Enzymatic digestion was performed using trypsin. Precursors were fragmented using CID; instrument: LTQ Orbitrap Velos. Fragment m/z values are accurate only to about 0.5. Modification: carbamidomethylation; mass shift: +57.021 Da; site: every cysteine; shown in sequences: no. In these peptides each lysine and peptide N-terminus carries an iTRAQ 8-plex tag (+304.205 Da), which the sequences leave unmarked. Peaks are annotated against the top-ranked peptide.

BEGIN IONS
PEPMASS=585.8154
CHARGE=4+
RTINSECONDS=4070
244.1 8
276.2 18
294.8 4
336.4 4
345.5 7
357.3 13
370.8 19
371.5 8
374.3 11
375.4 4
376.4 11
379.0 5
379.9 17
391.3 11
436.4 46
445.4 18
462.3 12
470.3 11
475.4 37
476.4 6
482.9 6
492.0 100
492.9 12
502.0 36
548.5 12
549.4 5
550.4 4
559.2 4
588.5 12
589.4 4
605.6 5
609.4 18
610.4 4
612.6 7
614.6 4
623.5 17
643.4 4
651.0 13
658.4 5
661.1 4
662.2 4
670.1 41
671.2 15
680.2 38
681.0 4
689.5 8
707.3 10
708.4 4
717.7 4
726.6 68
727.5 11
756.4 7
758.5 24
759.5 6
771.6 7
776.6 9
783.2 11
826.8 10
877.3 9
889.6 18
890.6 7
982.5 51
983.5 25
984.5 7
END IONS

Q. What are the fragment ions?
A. 276.2 [y2 +TR], 391.3 [y3 +D], 462.3 [y4 +A], 609.4 [y5 +F], 756.4 [y6 +M[Oxidation]], 982.5 [y8 +PE], 492.0 [y8++], 548.5 [y9++ +I], 612.6 [y10++ +Q], 670.1 [y11++ +D], 726.6 [y12++ +L], 783.2 [y13++ +L], 826.8 [y14++ +S], 877.3 [y15++ +T], 376.4 [b1 +A], 475.4 [b2 +V], 588.5 [b3 +I], 689.5 [b4 +T], 776.6 [b5 +S], 889.6 [b6 +L], 502.0 [b7++ +L], 623.5 [b9++ +DQ], 680.2 [b10++ +I], 374.3 [y3-NH3], 758.5 [b5-H2O], 476.4 [b2 isotope], 589.4 [b3 isotope], 610.4 [y5 isotope], 759.5 [b5-H2O isotope], 890.6 [b6 isotope], 983.5 [y8 isotope]

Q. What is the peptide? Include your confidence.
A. AVITSLLDQIPEM[Oxidation]FADTR
P(correct): 99%

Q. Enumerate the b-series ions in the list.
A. b1, b2, b3, b4, b5, b6, b7, b9 and b10.

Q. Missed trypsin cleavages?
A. No site was missed.

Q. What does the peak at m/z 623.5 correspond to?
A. The ion observed at m/z 623.5 is b9++. It represents the first 9 residues (AVITSLLDQ), charge 2+.